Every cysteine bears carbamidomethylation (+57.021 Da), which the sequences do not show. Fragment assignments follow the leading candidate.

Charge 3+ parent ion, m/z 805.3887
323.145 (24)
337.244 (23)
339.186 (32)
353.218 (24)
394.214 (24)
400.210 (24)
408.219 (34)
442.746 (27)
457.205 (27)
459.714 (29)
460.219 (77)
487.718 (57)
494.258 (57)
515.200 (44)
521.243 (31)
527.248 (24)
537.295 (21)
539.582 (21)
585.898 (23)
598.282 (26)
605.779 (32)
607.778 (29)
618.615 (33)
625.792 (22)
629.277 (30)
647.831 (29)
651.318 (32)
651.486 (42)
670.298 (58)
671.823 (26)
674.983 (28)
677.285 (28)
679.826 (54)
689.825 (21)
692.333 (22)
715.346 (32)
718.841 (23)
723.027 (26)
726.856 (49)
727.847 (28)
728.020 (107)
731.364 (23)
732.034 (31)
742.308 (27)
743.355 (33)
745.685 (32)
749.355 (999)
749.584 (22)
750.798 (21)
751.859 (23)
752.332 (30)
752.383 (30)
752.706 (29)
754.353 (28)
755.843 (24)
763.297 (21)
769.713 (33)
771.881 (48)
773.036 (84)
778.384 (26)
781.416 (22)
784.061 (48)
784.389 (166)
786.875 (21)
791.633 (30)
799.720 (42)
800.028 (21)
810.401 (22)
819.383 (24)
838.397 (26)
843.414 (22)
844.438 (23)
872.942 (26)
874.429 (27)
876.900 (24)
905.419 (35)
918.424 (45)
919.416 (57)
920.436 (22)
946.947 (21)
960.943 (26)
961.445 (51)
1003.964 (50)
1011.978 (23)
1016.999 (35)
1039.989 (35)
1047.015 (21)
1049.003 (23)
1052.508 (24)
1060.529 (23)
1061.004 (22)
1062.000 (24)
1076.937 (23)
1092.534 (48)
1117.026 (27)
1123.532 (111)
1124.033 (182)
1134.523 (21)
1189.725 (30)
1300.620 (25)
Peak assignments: 494.258 y_4, 651.318 y_10²⁺, 679.826 y_11²⁺ +G, 715.346 y_12²⁺ +A, 771.881 y_13²⁺ +L, 872.942 y_15²⁺ +TT, 1003.964 y_17²⁺ +DM[Oxidation], 1123.532 y_20²⁺ +PAA, 749.355 y_20³⁺, 773.036 y_21³⁺ +A, 408.219 b_5, 625.792 b_13²⁺, 689.825 b_14²⁺ +Q, 810.401 b_16²⁺ +QL, 960.943 b_18²⁺ +WD, 1061.004 b_20²⁺ +TV, 1134.523 b_21²⁺ +M[Oxidation], 647.831 y_11-CH4SO²⁺, 1052.508 b_20-NH3²⁺, 799.720 p-NH3³⁺, 961.445 b_18²⁺ 13C, 1124.033 y_20²⁺ 13C
Possible peptides:
- PAPAADM[Oxidation]TTLAGHQQLWDTVM[Oxidation]K (confident, 99%)
Modified residues: oxidation on M7 and oxidation on M21
Chemical formula: C104H164N28O34S2
Mass error: +1.5 ppm
Share of listed intensity explained: 44%
Bonds covered: 14 of 21
Taxon: Mycobacterium phage
Precursor neutral mass: 2413.144 Da

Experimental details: The sample is from Mycobacterium phage Bxb1. Experimental condition: material: purified phage particles; extract: SDS lysate, S-trap tryptic digest. The protein sample was treated with trypsin for digestion. The instrument in this experiment was timsTOF Pro 2.